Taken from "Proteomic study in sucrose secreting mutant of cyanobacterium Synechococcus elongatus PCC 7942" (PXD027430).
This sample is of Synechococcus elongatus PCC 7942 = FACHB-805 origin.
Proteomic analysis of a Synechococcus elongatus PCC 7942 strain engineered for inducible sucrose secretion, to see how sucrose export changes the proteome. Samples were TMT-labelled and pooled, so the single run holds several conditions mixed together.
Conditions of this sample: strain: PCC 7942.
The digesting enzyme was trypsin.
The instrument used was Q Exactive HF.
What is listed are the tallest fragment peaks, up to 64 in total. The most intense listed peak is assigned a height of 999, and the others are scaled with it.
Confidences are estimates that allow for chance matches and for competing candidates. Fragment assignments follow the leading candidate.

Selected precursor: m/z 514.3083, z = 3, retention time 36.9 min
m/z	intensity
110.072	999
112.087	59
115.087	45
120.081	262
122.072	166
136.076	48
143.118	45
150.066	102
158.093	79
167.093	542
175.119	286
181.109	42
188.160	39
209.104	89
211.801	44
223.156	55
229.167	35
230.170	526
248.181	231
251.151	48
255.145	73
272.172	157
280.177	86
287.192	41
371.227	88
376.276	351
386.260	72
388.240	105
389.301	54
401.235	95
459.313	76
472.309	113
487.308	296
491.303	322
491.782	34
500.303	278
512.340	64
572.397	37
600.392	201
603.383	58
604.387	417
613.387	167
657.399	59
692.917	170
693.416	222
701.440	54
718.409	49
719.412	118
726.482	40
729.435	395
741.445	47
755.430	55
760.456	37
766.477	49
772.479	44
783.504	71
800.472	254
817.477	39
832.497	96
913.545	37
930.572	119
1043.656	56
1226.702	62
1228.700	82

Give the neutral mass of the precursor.
Computed: 1539.903 Da. Method: (m/z − 1.00728) × 3.

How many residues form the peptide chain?
A total of 10 residues.

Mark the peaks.
110.072 [imm H], 230.170 [cleaved tag], 287.192 [b1+], 371.227 [y4++], 376.276 [y1+], 388.240 [b2+], 459.313 [a3+], 487.308 [b3+], 491.303 [y2+], 572.397 [a4+], 600.392 [b4+], 604.387 [y3+], 701.440 [a5+], 729.435 [b5+], 741.445 [y4+], 772.479 [a6+], 800.472 [b6+]

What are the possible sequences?
[TMT6plex]-GTVIEAHLDK[TMT6plex]
Match probability: 99%
Further peaks fit a co-eluting peptide: [TMT6plex]-GGGVIFGPK[TMT6plex]PR (3+, m/z 514.99): 175.119 [y1+], 272.172 [y2+], 401.235 [b3+], 500.303 [b4+], 613.387 [b5+], 726.482 [y4+], 760.456 [b6+], 783.504 [y5+], 817.477 [b7+], 930.572 [y6+], 1043.656 [y7+]